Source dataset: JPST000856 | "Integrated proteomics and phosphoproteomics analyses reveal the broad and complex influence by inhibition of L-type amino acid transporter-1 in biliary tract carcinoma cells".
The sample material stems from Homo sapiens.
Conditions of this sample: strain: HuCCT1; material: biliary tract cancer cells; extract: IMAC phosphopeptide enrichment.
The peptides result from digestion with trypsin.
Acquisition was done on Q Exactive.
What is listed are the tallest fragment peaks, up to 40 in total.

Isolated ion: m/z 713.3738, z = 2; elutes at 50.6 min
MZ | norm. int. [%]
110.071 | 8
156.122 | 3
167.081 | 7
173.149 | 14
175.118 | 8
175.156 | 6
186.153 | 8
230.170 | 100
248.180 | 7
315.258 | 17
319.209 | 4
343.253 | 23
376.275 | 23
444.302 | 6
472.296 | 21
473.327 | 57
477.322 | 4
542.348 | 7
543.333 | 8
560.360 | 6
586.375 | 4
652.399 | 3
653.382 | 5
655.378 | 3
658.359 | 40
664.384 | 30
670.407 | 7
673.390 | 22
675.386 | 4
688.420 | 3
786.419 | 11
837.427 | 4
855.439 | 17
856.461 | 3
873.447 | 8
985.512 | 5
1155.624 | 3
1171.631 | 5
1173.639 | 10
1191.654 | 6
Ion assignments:
whole tag 230.170
a1 315.258
b1 343.253
y1 376.275
a2 444.302
b2 472.296
y2 473.327
y3-H3PO4 542.348
b3 543.333
b4 658.359
prec-H3PO4²⁺ 664.384
y4-H3PO4 670.407
b5 786.419
b6-H3PO4 855.439
y7-H3PO4 985.512
Match: [TMT6plex]-LEADQS[Phospho]PK[TMT6plex]
How sure: 0.99
Mods: a TMT 6/10/11-plex tag on the N-terminus, phosphorylation on S6 and a TMT 6/10/11-plex tag on K8 | Molecular formula: C53[13C]8H103N12[15N]2O22P | Precursor error: +0.9 ppm | Intensity explained: 70% | Bond coverage: 7 of 7 | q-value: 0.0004 | Protein: Centromere protein F (CENPF, P49454) | Location: 816-823 | Precursor neutral mass: 1424.733 Da